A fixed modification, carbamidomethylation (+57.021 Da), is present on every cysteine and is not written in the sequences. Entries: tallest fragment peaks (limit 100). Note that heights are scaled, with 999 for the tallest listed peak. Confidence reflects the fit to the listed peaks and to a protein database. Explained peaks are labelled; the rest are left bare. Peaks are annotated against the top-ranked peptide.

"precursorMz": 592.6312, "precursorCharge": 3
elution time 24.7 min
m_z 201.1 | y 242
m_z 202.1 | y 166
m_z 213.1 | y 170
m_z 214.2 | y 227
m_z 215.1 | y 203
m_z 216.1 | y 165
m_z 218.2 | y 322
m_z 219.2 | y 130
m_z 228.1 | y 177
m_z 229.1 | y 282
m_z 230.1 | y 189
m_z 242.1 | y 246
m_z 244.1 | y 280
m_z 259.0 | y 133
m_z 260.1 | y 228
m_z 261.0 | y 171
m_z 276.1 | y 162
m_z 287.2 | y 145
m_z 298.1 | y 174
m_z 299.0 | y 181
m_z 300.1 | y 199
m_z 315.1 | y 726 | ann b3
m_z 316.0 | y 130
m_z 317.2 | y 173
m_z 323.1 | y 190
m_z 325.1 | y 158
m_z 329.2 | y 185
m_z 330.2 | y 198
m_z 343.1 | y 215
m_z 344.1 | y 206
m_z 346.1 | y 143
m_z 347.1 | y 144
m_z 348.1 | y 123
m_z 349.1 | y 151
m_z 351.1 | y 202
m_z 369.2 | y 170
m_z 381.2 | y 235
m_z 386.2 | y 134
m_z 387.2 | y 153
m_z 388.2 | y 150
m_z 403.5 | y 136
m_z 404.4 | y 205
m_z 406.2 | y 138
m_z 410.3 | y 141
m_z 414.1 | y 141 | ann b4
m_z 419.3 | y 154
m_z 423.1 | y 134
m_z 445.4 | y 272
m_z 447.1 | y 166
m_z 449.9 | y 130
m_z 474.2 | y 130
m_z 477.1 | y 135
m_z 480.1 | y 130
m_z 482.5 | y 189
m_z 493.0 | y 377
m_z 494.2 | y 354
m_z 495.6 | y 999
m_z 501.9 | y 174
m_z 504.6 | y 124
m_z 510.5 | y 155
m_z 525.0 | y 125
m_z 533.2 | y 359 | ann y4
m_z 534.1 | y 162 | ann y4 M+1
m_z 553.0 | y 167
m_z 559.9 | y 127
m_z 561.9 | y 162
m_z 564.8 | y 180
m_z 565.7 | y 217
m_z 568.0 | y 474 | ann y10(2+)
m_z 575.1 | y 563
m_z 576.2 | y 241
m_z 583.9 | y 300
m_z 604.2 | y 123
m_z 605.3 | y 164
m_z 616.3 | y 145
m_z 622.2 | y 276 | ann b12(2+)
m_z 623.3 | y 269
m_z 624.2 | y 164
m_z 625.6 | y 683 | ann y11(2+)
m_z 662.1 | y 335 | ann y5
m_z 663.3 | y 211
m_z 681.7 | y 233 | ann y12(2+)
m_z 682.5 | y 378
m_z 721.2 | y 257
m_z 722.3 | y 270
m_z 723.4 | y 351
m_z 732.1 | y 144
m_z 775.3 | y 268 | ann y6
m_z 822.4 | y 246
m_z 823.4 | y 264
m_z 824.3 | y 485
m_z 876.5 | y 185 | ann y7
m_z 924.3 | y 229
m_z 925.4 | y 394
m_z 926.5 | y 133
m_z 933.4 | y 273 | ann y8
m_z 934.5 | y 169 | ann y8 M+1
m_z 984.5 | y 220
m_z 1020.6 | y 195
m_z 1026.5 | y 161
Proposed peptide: ADQVIDNSGTLEETKR (very high, 99%)
Molecular formula: C72H122N22O30
Calculated monoisotopic mass: 1774.8697 Da
Error: +1.2 ppm
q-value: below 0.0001
Observed mass: 1774.872 Da
Residues whose order the peaks leave open: A1-Q3, N7-S8, E13-R16

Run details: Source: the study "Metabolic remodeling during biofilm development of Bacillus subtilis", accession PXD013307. Sample origin: Bacillus subtilis subsp. subtilis NCIB 3610 = ATCC 6051 = DSM 10. Sample conditions: strain: NCIB 3610; material: pellicle biofilm cells; time: 32 h. Peptides were produced with trypsin as the protease. Fragmentation mode: HCD. Expect fragment mass errors of up to 0.5 m/z.